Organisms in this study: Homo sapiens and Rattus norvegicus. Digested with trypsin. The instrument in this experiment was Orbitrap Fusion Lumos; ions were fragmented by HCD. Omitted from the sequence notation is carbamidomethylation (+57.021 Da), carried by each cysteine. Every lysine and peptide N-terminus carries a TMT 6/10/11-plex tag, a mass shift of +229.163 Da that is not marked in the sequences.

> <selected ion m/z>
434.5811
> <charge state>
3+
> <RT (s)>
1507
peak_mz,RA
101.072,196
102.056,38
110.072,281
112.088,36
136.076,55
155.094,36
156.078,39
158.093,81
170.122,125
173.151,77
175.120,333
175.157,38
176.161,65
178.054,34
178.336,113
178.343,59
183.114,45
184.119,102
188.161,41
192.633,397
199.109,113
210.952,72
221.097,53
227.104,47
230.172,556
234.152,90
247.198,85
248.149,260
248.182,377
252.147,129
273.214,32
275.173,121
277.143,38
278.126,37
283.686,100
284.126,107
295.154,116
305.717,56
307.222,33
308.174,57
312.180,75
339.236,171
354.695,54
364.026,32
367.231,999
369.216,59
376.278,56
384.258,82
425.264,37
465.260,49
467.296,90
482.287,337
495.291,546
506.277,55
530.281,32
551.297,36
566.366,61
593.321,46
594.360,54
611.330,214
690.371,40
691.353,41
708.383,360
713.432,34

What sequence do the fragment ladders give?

Precursor (3+) at m/z 434.5811: neutral mass 1300.721 Da.

Reading from the C-terminal end, the y series starts at water plus a proton (19.018):
y1 175.120: +156.102 = R
y2 312.180: +137.060 = H
y3 425.264: +113.084 = L/I
y4 482.287: +57.023 = G
y5 611.330: +129.043 = E
y6 708.383: +97.053 = P
Last y ion to whole peptide (MH+): 593.35 = a gap, left open

Reading from the N-terminal end, the b series starts at a proton (1.007):
b1 367.231: +366.224 = H with the terminal +229.16
b2 495.291: +128.060 = Q
b3 594.360: +99.069 = V

The spectrum matches HQVPEGLHR, whose calculated mass is 1300.720 Da. The ladders do not distinguish L from I.

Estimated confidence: firm
Annotation: 101.072: immonium Q; 102.056: immonium E; 110.072: immonium H; 112.088: immonium R-NH3; 158.093: y(1)-NH3; 175.120: y(1); 184.119: b(1)²⁺; 199.109: internal PE-CO; 227.104: internal PE; 230.172: cleaved tag; 248.149: b(2)²⁺; 284.126: internal PEG; 295.154: y(2)-NH3; 308.174: internal GLH; 312.180: y(2); 339.236: a(1); 354.695: y(6)²⁺; 367.231: b(1); 425.264: y(3); 465.260: y(4)-NH3; 467.296: a(2); 482.287: y(4); 495.291: b(2); 566.366: a(3); 593.321: y(5)-H2O; 594.360: b(3); 611.330: y(5); 690.371: y(6)-H2O; 691.353: y(6)-NH3; 708.383: y(6)